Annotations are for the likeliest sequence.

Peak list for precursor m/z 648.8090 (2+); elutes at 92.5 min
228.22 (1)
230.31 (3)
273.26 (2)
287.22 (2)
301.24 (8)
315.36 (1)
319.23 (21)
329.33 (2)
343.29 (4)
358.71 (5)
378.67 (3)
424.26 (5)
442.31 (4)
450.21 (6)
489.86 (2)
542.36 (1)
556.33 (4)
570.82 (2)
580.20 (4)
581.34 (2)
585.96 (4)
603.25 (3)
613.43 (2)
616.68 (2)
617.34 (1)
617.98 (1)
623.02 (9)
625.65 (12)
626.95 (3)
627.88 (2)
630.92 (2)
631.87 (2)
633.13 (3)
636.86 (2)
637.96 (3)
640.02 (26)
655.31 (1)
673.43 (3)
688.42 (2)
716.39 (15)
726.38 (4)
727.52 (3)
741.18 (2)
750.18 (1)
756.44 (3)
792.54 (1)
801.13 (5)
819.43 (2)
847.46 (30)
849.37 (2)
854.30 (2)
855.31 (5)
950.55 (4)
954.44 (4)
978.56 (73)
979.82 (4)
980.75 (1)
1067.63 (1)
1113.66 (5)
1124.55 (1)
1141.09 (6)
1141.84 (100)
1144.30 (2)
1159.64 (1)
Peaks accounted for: 319.23 is y2, 450.21 is y3, 855.31 is y6, 954.44 is y7, 343.29 is b1, 442.31 is b2, 556.33 is b3, 716.39 is b4, 847.46 is b5, 978.56 is b6, 301.24 is y2-H2O, 424.26 is b2-H2O, 819.43 is a5, 950.55 is a6, 1113.66 is a7, 640.02 is precursor-H2O 2+
Peptide call: (+229.16)-LVNC(+57.02)MMYH
ID confidence: 99%
Could also be: none
Chemical formula: C53[13C]4H90N13[15N]O14S3; Intensity explained: 49%; Protein match: 40S ribosomal protein S5-2 (PAPYR_2054, A0ABQ8UT22); Protein's organism: Paratrimastix pyriformis; Neutral mass: 1295.603 Da; Cleavage: one end was not made by the enzyme; Stretches of unproven order: Y7-H8

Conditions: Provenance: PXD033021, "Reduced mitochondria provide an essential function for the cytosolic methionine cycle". Species of origin: Paratrimastix pyriformis. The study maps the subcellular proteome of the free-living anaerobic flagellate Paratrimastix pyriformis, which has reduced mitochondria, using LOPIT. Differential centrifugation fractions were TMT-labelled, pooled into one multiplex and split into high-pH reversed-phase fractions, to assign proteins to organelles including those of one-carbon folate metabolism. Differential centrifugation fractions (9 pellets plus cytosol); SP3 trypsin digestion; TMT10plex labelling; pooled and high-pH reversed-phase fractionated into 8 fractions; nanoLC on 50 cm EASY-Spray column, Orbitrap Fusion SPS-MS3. Sample details: material: cells; tmt channels: differential centrifugation subcellular fractions (LOPIT). Cleaved with trypsin. The fragmentation method was CID, and the measurements were made on Orbitrap Fusion. Fragment masses are of low resolution, good to about 0.5 m/z.